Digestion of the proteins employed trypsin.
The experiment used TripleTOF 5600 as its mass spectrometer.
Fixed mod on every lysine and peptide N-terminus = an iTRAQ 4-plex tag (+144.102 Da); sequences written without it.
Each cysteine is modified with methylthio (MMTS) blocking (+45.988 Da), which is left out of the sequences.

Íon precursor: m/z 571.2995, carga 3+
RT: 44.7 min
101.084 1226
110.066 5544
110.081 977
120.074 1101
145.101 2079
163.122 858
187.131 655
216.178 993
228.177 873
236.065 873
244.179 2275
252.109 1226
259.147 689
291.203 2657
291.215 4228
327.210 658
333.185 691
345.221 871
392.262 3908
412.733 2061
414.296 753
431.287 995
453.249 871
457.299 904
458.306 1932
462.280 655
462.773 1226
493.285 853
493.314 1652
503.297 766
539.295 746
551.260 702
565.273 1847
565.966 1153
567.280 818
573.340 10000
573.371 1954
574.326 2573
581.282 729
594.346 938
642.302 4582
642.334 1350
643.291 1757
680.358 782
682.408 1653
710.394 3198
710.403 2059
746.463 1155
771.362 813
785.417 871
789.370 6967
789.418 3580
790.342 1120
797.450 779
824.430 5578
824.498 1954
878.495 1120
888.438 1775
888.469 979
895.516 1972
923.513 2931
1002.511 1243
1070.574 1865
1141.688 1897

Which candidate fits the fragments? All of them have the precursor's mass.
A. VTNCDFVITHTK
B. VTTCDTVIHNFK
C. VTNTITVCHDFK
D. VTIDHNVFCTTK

The peptide is VTIDHNVFCTTK (D). For the b and y ions, the match counts are 4 for A, 3 for B, 3 for C and 14 for D.

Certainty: 0.99
What each peak is:
b4: 573.340
y5: 789.370
b6: 824.430
y4: 642.302
y1: 291.215
y2: 392.262
b5: 710.394
b7: 923.513
b1: 244.179
b3: 458.306
b8: 1070.574
y6: 888.438
y3: 493.314
int HN: 252.109
b2: 345.221
b7-H2O++: 453.249
y5-H2O: 771.362
b2-H2O: 327.210